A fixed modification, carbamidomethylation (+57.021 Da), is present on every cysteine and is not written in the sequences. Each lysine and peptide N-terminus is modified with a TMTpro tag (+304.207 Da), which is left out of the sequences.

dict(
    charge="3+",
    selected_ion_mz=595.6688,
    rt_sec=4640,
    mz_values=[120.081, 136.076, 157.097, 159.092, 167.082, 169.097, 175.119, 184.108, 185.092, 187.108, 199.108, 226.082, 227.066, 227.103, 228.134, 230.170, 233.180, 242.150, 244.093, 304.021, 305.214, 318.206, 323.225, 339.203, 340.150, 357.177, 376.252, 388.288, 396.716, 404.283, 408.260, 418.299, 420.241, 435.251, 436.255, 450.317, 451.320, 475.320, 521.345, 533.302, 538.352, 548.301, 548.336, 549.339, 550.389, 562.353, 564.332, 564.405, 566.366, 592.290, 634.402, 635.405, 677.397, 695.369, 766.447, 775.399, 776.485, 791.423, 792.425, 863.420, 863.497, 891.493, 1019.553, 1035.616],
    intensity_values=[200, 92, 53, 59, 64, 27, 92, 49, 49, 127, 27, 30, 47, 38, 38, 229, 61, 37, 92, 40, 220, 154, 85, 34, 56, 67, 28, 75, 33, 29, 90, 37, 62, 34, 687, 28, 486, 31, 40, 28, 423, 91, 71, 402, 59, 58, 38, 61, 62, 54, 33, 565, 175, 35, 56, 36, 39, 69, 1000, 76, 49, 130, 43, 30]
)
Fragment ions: y1+ = 451.320; y2+ = 538.352; y3+ = 635.405; y3++ = 318.206; y4+ = 766.447; b1+ = 436.255; b2+ = 549.339; b3+ = 677.397; b4+ = 792.425; b5+ = 891.493; b6+ = 1019.553; b4-NH3+ = 775.399; a1+ = 408.260; a2+ = 521.345; a5+ = 863.497; internal-PS-CO = 157.097; internal-PS-H2O = 167.082; internal-PS = 185.092; internal-VQ = 228.134; internal-LQ = 242.150; internal-QD = 244.093; internal-LQD = 357.177; intact tag = 305.214
Assignment: MLQDVQMPSK
Match confidence: 99%
PTMs: only the fixed ones
Molecular formula: C65[13C]14H135N15[15N]4O22S2
Calculated monoisotopic mass: 1783.9822 Da
Mass error: +1.4 ppm
Intensity explained: 67%
Bond coverage: 9 of 9
Measured neutral mass: 1783.985 Da

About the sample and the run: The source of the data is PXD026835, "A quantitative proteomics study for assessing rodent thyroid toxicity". The sample derives from Rattus norvegicus. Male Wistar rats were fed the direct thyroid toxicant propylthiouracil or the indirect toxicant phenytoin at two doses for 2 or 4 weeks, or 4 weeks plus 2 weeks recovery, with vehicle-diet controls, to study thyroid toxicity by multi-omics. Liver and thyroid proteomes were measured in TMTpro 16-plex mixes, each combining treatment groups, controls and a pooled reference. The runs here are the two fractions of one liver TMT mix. Sample conditions: strain: Wistar (RjHan:WI), male; material: liver; fraction: 1. Protease used: trypsin. These are HCD spectra acquired on Q Exactive HF.